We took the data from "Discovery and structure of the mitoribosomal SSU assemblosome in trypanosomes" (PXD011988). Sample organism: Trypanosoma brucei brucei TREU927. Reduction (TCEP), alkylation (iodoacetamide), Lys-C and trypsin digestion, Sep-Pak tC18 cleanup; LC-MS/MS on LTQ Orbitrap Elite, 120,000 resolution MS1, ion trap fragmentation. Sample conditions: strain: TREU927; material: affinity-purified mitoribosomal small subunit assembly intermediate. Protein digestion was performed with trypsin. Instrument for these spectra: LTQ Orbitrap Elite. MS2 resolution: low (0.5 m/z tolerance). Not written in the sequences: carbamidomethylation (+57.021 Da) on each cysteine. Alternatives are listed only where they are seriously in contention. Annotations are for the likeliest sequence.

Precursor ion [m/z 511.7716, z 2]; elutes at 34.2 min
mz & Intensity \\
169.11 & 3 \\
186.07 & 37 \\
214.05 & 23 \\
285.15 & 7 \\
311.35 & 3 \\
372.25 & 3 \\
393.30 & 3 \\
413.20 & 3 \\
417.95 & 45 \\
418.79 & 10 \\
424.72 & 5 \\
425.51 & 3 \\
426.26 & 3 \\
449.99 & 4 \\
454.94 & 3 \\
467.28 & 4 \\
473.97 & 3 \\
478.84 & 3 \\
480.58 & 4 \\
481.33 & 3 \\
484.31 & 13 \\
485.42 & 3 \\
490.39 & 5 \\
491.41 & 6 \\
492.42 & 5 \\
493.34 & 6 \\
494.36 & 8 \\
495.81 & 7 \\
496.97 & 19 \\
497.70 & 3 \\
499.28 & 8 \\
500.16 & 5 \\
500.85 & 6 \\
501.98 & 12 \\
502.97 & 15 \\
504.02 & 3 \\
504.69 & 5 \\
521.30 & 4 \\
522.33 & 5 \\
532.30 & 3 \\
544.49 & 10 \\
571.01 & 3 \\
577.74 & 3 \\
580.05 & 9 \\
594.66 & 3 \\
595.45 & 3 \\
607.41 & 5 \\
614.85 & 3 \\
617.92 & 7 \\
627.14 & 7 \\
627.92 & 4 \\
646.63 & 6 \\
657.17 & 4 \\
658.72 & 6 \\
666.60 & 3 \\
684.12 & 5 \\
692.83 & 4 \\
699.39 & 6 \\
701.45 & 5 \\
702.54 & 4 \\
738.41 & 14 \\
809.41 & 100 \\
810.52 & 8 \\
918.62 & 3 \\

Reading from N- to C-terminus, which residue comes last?
Lysine [K].

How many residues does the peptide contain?
The peptide is 9 residues long.

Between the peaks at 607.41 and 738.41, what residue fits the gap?
Delta = 131.00; match: methionine (M) (residue mass 131.04).

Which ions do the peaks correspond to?
y3 +FVK	393.30
y5 +DV	607.41
y6 +M	738.41
y7 +A	809.41
b2 +NV	214.05
b3 +A	285.15
a2	186.07
precursor-H2O²⁺	502.97
y7 M+1	810.52

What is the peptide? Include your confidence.
NVAMDVFVK - secure

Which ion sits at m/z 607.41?
The ion y5 accounts for m/z 607.41: the last 5 residues (DVFVK), charge 1+.

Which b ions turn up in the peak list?
b2 and b3.

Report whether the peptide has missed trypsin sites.
There are none.